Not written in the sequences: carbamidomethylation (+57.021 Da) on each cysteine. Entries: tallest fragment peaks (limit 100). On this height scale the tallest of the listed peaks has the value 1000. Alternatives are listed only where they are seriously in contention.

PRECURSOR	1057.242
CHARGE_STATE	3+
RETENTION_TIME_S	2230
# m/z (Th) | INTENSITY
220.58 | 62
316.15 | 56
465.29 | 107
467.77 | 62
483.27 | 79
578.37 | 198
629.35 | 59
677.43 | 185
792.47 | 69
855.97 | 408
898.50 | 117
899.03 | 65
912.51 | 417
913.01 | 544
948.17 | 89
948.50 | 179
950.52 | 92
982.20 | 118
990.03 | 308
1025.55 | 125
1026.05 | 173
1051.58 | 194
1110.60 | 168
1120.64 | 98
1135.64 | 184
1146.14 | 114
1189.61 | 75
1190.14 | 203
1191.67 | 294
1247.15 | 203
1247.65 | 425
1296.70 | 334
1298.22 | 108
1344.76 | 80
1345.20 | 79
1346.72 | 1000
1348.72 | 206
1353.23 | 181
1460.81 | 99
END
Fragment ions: 465.29 is b4+; 467.77 is y9-NH3++; 483.27 is y4+; 578.37 is b5+; 677.43 is b6+; 792.47 is b7+; 855.97 is b17++; 912.51 is b18++; 913.01 is b18++ isotope; 948.17 is y28+++; 948.50 is y28+++ isotope; 950.52 is b9+; 990.03 is y19++; 1025.55 is y20++; 1026.05 is y20++ isotope; 1051.58 is precursor-NH3+++; 1110.60 is y22++; 1120.64 is b11+; 1135.64 is y11+; 1189.61 is y24++; 1191.67 is b12+; 1247.15 is y25++; 1247.65 is y25++ isotope; 1296.70 is y26++; 1346.72 is y13+; 1353.23 is y27++
Peptide: LLTHLVDSAGLAPGVEHLPNPSVIAANPPNR - highly likely
Mods: none | Formula: C141H229N41O42 | Calculated monoisotopic mass: 3168.7044 Da | Share of listed intensity explained: 82% | Protein: NAD-specific glutamate dehydrogenase (gdhB, A0A0D8FYP6) | Location: 1212-1242

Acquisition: The biological source of the sample is Ferrimicrobium acidiphilum DSM 19497. The sample: strain: DSM 19497; material: cells. Enzyme: trypsin. Acquisition: HCD on Orbitrap Fusion.